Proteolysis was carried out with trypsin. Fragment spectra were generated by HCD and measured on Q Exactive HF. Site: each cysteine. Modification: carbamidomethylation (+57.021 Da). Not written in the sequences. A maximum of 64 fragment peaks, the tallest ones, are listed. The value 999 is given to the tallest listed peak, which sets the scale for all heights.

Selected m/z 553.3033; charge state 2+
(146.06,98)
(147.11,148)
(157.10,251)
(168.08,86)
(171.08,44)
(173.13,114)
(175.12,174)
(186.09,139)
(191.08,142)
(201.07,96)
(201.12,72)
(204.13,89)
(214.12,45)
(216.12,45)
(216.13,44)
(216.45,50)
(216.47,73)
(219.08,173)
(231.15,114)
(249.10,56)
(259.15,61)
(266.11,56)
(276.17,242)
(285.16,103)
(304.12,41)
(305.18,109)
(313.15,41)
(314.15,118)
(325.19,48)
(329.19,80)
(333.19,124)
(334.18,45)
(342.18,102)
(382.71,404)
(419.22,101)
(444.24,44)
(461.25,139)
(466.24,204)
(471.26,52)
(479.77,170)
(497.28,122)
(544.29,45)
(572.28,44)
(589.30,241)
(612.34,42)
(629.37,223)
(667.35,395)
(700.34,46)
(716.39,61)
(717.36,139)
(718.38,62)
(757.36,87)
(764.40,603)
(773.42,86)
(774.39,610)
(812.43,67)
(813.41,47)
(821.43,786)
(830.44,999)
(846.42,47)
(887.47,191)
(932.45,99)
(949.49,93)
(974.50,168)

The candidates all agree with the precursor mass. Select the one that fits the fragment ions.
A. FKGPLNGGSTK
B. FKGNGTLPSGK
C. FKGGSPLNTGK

Option: C; peptide: FKGGSPLNTGK.

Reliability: 0.99
What each peak is: y(1) (147.11); y(2) (204.13); b(2)-NH3 (259.15); b(2) (276.17); y(3) (305.18); internal-PLN (325.19); b(3) (333.19); y(4) (419.22); y(10)-NH3²⁺ (471.26); y(10)²⁺ (479.77); y(6)-NH3 (612.34); y(6) (629.37); y(7) (716.39); y(8) (773.42); y(9)-H2O (812.43); y(9)-NH3 (813.41); y(9) (830.44)
Likely interfering peptide: MSLGQQQSAR, 2+, precursor 553.27. Ions: y(1) (175.12); b(2) (219.08); y(4) (461.25); y(5) (589.30); y(6) (717.36); y(7) (774.39); y(8) (887.47); y(9) (974.50)